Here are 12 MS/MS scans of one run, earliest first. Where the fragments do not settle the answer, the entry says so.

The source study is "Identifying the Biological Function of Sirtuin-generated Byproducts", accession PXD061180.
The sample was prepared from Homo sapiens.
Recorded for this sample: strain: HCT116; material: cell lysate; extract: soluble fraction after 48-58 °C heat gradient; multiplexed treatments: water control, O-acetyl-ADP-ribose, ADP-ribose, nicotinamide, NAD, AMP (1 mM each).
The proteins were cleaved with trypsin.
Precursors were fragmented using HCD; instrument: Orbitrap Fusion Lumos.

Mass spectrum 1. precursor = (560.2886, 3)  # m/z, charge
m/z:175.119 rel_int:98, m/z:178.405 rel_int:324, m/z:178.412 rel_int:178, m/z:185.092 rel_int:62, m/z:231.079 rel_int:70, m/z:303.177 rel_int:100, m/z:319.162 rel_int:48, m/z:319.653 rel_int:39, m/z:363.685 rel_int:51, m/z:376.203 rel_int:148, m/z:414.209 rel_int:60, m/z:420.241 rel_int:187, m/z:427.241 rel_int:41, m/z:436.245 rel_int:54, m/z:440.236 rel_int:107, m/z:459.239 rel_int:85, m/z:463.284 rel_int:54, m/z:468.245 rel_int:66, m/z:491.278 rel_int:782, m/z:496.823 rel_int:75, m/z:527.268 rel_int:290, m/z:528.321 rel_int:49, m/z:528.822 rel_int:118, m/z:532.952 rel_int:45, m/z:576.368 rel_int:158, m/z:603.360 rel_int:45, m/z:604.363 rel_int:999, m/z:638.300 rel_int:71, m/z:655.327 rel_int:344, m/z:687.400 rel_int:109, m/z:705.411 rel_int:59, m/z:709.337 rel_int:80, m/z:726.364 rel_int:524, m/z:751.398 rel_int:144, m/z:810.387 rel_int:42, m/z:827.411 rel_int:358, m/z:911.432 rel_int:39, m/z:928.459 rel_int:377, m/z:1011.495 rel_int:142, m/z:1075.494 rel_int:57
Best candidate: [TMTpro]-DAIM[Oxidation]TTAQSHQR (near certain, 99%)
Fragment annotation: y1 = 175.119; y2 = 303.177; y3 = 440.236; y4 = 527.268; y5 = 655.327; y6 = 726.364; y6++ = 363.685; y7 = 827.411; y7++ = 414.209; y8 = 928.459; y9 = 1075.494; b1 = 420.241; b2 = 491.278; b3 = 604.363; b4 = 751.398; y5-NH3 = 638.300; y5-H2O++ = 319.162; y5-NH3++ = 319.653; y6-NH3 = 709.337; y7-NH3 = 810.387; y8-NH3 = 911.432; y9-CH4SO = 1011.495; b4-CH4SO = 687.400; a2 = 463.284; a3 = 576.368

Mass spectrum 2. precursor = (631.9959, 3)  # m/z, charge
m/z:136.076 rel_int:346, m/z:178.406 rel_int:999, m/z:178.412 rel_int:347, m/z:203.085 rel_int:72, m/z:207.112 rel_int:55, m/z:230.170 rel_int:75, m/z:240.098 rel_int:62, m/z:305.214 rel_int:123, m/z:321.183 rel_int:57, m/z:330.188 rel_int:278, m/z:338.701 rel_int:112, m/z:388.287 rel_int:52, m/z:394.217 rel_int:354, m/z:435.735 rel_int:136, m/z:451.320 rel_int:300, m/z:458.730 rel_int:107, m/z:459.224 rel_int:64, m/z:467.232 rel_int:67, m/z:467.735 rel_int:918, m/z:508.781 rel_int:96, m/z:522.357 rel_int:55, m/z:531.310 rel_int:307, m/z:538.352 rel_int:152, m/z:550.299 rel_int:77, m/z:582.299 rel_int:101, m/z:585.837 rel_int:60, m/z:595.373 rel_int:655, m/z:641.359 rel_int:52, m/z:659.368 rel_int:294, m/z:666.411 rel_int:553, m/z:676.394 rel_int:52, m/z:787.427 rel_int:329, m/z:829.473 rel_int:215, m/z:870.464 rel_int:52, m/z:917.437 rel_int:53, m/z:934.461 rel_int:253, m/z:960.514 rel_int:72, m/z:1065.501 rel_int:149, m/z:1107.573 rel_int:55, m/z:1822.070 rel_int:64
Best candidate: [TMTpro]-PEQQM[Oxidation]MYAGSK[TMTpro] (near certain, 99%)
Fragment annotation: y1 = 451.320; y2 = 538.352; y3 = 595.373; y4 = 666.411; y5 = 829.473; y6 = 960.514; b2 = 531.310; b3 = 659.368; b4 = 787.427; b5 = 934.461; b6 = 1065.501; b3-H2O = 641.359; b5-CH4SO = 870.464; b5-NH3 = 917.437; Imm-Y = 136.076; intact tag = 305.214

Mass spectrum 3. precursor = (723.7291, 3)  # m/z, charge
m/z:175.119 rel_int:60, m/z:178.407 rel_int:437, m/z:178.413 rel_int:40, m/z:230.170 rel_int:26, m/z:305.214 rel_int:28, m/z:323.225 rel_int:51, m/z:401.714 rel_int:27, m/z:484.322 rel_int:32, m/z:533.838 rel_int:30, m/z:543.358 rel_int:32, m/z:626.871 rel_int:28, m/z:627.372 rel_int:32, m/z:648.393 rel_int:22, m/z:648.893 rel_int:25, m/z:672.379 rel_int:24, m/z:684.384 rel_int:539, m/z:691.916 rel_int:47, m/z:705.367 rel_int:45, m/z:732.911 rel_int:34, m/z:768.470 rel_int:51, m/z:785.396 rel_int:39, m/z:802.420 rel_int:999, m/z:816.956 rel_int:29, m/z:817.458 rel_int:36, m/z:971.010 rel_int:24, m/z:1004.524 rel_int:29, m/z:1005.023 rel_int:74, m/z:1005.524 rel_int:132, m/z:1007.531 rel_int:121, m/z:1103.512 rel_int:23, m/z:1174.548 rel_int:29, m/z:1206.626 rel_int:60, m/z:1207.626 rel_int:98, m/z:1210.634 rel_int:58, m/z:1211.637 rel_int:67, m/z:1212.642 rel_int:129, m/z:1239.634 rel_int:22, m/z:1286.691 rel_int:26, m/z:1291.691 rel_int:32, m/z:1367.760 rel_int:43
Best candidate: [TMTpro]-VRPQPLAGEDPPAYQAR (very likely, 90%)
Fragment annotation: y1 = 175.119; y6 = 705.367; y7 = 802.420; y7++ = 401.714; y10 = 1103.512; y11 = 1174.548; b7++ = 533.838; b9++ = 626.871; b10 = 1367.760; b10++ = 684.384; b11++ = 732.911; b13++ = 816.956; y7-NH3 = 785.396; b2-NH3 = 543.358; b4-NH3 = 768.470; intact tag = 305.214; b9++ isotope = 627.372; b13++ isotope = 817.458

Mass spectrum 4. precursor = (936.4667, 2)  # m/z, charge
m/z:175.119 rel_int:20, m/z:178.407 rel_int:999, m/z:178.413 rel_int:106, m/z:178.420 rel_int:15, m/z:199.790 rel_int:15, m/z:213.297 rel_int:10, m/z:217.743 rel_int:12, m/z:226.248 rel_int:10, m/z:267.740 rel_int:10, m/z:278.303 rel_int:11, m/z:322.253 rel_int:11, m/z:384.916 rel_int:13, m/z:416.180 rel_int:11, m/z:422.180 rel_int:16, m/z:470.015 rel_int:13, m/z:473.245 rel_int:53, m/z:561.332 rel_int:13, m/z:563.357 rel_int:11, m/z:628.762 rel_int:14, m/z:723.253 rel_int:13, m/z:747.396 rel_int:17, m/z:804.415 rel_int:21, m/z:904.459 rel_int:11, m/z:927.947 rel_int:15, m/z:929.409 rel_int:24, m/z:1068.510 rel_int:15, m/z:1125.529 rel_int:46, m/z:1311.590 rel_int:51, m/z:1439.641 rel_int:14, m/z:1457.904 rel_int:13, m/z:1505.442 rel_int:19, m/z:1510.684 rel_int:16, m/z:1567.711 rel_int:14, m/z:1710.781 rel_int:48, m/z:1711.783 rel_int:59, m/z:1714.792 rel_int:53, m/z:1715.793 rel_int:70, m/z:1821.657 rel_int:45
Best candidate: [TMTpro]-GAQGEGPYSSLVSC[Carbamidomethyl]R (very likely, 90%)
Fragment annotation: y1 = 175.119; y3 = 422.180; y9 = 1068.510; y10 = 1125.529; y12 = 1311.590; y13 = 1439.641; y14 = 1510.684; b3 = 561.332; b5 = 747.396; b6 = 804.415; parent-NH3++ = 927.947

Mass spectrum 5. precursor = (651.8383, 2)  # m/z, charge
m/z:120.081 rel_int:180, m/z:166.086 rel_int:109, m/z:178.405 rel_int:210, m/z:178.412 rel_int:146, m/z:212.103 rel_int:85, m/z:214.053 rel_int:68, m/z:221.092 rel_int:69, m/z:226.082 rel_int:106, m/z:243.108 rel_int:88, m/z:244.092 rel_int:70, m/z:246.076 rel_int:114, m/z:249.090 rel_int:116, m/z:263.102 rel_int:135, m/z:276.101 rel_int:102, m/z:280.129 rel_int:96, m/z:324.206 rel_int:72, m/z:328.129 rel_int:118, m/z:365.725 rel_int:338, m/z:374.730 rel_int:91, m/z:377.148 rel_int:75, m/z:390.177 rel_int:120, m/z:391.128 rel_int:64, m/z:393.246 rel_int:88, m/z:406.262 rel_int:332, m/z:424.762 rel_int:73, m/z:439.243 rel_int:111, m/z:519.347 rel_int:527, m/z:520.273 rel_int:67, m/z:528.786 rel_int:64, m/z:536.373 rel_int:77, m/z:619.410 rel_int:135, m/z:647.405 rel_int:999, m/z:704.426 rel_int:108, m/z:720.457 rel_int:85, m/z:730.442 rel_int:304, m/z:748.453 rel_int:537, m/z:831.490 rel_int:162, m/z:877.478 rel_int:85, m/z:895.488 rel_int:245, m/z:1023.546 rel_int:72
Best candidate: [TMTpro]-TLQTM[Oxidation]QNF (near certain, 99%)
Fragment annotation: y1 = 166.086; y2 = 280.129; b1 = 406.262; b2 = 519.347; b3 = 647.405; b4 = 748.453; b5 = 895.488; b6 = 1023.546; y2-NH3 = 263.102; y3-H2O = 390.177; b4-H2O = 730.442; b5-CH4SO = 831.490; b5-H2O = 877.478; a3 = 619.410; a4 = 720.457; QN internal = 243.108; TM[Oxidation] internal = 249.090; M[Oxidation]Q internal = 276.101; QTM[Oxidation] internal = 377.148; Imm-F = 120.081

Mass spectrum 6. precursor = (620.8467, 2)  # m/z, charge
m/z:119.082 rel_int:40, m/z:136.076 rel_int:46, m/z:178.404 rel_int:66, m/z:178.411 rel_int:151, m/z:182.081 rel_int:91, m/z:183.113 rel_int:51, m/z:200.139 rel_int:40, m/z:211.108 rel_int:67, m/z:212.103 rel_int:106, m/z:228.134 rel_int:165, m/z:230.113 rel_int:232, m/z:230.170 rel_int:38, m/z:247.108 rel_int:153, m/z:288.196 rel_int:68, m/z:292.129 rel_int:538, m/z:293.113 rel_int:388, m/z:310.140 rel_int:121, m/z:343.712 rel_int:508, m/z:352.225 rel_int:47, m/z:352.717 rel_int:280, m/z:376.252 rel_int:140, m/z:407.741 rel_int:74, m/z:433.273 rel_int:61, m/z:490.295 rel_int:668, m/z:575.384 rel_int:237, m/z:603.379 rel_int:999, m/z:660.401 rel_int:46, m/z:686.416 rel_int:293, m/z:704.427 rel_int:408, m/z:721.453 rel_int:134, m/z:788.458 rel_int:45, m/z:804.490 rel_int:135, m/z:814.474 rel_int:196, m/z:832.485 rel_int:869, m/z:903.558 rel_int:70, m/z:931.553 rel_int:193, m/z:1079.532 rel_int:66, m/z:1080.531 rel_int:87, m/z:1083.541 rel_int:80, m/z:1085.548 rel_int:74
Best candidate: [TMTpro]-AGGITQVQY (near certain, 99%)
Fragment annotation: y1 = 182.081; y2 = 310.140; b1 = 376.252; b2 = 433.273; b3 = 490.295; b4 = 603.379; b5 = 704.427; b6 = 832.485; b7 = 931.553; y2-H2O = 292.129; y2-NH3 = 293.113; b5-H2O = 686.416; b6-H2O = 814.474; a4 = 575.384; a6 = 804.490; a7 = 903.558; QV-CO internal = 200.139; TQ-H2O internal = 212.103; QV internal = 228.134; TQ internal = 230.113; Imm-Y = 136.076

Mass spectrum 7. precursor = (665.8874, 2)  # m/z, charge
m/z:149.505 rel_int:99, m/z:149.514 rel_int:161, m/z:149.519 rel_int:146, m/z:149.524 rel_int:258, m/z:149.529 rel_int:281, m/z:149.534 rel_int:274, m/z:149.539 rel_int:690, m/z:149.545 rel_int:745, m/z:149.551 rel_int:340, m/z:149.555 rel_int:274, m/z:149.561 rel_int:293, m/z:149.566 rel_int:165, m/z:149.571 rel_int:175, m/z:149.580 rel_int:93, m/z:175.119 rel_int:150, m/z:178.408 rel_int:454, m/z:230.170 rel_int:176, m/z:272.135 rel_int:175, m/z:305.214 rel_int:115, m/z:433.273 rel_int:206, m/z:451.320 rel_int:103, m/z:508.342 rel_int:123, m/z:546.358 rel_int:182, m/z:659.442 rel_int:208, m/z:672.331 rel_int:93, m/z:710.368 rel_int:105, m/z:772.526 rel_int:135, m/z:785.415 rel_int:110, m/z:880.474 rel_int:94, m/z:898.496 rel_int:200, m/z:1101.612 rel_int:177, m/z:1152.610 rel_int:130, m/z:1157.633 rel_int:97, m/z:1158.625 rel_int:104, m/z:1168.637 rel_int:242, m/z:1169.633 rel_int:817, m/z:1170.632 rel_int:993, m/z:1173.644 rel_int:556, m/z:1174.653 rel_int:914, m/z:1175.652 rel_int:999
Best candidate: [TMTpro]-QLLLTADD[Dehydrated]R (long shot, 35%)
Fragment annotation: y1 = 175.119; y2 = 272.135; y6 = 672.331; y7 = 785.415; y8 = 898.496; b1 = 433.273; b2 = 546.358; b3 = 659.442; b4 = 772.526; intact tag = 305.214

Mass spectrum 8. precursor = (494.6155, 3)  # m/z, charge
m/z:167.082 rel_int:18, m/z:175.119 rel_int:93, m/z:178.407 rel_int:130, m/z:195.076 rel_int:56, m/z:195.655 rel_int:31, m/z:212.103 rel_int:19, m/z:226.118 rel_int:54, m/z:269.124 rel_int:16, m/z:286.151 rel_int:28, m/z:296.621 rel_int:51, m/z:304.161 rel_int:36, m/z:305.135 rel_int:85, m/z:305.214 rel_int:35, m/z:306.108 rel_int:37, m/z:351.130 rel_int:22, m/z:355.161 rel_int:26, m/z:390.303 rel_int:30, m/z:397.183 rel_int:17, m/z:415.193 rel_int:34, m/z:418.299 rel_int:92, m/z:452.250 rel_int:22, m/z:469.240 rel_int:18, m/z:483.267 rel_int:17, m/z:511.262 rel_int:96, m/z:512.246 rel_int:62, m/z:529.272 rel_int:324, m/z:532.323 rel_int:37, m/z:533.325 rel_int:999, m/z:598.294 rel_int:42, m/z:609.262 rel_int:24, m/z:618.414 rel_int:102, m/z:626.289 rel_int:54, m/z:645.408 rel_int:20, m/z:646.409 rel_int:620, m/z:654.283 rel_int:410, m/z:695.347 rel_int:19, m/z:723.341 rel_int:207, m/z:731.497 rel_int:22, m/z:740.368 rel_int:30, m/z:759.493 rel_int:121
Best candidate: [TMTpro]-IDIIPN[Ammonia-loss]PQER (likely, 75%)
Fragment annotation: y1 = 175.119; y2 = 304.161; y4 = 529.272; y5 = 626.289; y6 = 723.341; b1 = 418.299; b2 = 533.325; b3 = 646.409; b4 = 759.493; y2-H2O = 286.151; y3-NH3 = 415.193; y4-H2O = 511.262; y4-NH3 = 512.246; y5-NH3 = 609.262; y5-NH3++ = 305.135; a1 = 390.303; a3 = 618.414; a4 = 731.497; PN[Ammonia-loss]-CO internal = 167.082; PN[Ammonia-loss] internal = 195.076; PQ internal = 226.118; PQE internal = 355.161; intact tag = 305.214

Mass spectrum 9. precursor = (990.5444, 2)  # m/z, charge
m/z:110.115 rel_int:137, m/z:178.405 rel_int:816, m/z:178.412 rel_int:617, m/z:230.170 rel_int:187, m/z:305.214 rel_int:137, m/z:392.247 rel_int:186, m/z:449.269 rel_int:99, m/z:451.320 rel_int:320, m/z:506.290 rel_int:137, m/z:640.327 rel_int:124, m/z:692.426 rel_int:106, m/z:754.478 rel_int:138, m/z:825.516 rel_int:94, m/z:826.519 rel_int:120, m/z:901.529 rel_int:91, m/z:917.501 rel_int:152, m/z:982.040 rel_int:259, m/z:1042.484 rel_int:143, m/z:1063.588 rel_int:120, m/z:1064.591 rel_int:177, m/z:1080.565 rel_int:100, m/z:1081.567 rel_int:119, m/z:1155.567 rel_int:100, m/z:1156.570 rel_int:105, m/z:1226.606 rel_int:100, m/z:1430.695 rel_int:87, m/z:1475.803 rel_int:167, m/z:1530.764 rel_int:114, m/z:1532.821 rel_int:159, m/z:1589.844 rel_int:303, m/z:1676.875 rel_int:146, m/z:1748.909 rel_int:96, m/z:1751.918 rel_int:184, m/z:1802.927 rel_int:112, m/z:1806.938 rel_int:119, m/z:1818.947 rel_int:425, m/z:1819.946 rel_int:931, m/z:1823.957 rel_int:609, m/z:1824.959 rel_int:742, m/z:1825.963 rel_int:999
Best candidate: [TMTpro]-SGGPNTVYLQVVAAGSR (very likely, 85%)
Fragment annotation: y10 = 1063.588; b1 = 392.247; b2 = 449.269; b3 = 506.290; b7 = 917.501; b8 = 1080.565; parent-NH3++ = 982.040; intact tag = 305.214; b8 isotope = 1081.567

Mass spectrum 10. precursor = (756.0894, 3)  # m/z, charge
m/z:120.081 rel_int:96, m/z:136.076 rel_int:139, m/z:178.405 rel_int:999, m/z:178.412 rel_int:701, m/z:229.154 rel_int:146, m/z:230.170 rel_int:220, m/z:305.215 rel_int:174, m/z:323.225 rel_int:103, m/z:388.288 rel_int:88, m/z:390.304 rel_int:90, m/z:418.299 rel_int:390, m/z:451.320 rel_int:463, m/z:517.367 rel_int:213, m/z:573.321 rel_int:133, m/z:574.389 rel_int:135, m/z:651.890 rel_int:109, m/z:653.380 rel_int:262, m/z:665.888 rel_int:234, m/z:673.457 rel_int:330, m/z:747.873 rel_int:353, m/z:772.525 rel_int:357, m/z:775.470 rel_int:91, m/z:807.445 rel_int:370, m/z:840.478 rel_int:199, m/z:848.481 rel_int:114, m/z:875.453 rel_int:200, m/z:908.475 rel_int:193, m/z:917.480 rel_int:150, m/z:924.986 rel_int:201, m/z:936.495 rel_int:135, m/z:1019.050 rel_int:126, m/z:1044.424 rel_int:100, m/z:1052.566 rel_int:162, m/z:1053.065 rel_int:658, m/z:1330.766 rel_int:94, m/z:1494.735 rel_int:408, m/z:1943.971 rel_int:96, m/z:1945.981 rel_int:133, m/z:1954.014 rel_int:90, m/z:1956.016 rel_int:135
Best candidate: [TMTpro]-LVGVVPGPVGEPADSDK[TMTpro] and a sodium ion in place of a proton (+21.982 Da), position not fixed by the fragments (very likely, 90%)
Fragment annotation: y1 = 451.320; y3 = 653.380; y6 = 936.495; y12 = 1494.735; y12++ = 747.873; y15++ = 875.453; y16++ = 924.986; b1 = 418.299; b2 = 517.367; b3 = 574.389; b4 = 673.457; b5 = 772.525; b11 = 1330.766; a1 = 390.304; intact tag = 305.215

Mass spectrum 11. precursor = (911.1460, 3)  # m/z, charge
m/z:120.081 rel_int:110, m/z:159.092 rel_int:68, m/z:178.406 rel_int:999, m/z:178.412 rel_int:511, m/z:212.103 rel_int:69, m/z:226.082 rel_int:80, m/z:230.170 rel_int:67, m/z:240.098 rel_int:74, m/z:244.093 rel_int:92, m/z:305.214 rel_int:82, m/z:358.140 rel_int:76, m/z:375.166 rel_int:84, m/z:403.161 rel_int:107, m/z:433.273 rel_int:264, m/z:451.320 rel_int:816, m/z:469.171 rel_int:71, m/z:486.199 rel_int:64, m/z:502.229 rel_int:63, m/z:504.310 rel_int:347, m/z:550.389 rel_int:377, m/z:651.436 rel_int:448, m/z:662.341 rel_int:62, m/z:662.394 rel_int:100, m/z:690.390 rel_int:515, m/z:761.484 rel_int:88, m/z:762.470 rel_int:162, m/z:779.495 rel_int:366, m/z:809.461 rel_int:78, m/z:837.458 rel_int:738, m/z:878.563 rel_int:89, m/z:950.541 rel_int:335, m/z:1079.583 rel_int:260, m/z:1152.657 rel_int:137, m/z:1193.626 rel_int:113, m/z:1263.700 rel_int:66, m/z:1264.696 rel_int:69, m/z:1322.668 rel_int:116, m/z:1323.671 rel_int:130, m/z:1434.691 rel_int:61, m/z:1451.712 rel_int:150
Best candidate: [TMTpro]-QAWFIENEEQE[Dehydrated]YVQTVK[TMTpro] (very likely, 85%)
Fragment annotation: y1 = 451.320; y2 = 550.389; y3 = 651.436; y4 = 779.495; y5 = 878.563; y7 = 1152.657; b1 = 433.273; b2 = 504.310; b3 = 690.390; b4 = 837.458; b5 = 950.541; b6 = 1079.583; b7 = 1193.626; b8 = 1322.668; b9 = 1451.712; y4-H2O = 761.484; y4-NH3 = 762.470; y8-NH3 = 1263.700; b9-NH3 = 1434.691; a3 = 662.394; a4 = 809.461; QE[Dehydrated]-CO internal = 212.103; EN-H2O internal = 226.082; QE[Dehydrated] internal = 240.098; EN internal = 244.093; QE[Dehydrated]Y internal = 403.161; QE[Dehydrated]YV internal = 502.229; Imm-F = 120.081; Imm-W = 159.092; intact tag = 305.214; y8-NH3 isotope = 1264.696; b8 isotope = 1323.671

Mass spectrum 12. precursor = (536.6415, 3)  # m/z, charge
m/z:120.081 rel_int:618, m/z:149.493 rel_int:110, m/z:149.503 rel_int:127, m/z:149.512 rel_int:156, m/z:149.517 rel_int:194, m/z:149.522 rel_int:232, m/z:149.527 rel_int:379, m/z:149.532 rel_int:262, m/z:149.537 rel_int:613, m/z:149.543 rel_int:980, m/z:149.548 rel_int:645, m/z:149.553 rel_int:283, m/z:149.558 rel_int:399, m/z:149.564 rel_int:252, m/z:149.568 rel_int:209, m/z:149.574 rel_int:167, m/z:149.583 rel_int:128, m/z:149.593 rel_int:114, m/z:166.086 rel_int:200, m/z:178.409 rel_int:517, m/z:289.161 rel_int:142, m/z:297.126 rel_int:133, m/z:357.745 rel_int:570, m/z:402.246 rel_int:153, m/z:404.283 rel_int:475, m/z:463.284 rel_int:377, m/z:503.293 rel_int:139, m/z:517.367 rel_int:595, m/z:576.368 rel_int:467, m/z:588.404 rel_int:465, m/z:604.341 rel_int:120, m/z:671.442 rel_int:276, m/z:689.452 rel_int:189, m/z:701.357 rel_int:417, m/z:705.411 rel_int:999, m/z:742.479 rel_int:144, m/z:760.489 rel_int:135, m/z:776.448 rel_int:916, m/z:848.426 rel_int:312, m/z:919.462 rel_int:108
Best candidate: [TMTpro]-VLATAFD[Dehydrated]TTLGGR (very likely, 85%)
Fragment annotation: y3 = 289.161; y4 = 402.246; y5 = 503.293; y6 = 604.341; y7 = 701.357; y8 = 848.426; y9 = 919.462; b1 = 404.283; b2 = 517.367; b3 = 588.404; b4 = 689.452; b5 = 760.489; b4-H2O = 671.442; b5-H2O = 742.479; Imm-F = 120.081